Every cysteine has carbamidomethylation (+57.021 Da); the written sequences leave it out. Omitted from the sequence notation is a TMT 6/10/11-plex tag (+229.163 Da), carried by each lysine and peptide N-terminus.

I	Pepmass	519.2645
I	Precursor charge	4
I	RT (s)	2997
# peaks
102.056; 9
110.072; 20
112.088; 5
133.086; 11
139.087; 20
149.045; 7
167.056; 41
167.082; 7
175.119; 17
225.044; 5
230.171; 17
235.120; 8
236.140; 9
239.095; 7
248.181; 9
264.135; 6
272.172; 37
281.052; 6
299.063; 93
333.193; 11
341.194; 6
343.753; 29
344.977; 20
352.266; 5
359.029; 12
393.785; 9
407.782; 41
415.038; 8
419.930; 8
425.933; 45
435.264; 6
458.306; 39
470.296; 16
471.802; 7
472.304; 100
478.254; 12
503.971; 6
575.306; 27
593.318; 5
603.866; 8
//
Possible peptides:
#1 VKQEPPS[Phospho]PPHS[Phospho]PR, secure
Calculated monoisotopic mass: 2073.0215 Da
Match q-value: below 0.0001
Taxon: Mus musculus
Residues the ladder does not order: V1-K2, P5-S11
Annotated peaks:
102.056 E immonium
110.072 H immonium
112.088 R-NH3 immonium
175.119 y(1)
230.171 cleaved tag
272.172 y(2)
341.194 y(3)-H3PO4
343.753 b(2)(2+)
407.782 b(3)(2+)
472.304 b(4)(2+)
478.254 y(4)-H3PO4
575.306 y(5)-H3PO4
603.866 b(7)-H3PO4(2+)

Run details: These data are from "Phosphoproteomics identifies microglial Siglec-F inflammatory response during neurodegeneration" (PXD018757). The sample was prepared from Mus musculus. Conditions of this sample: method: TMT labelled, phosphopeptide enrichment, LC-MS/MS. Protein digestion was performed with trypsin. Dissociation method: HCD.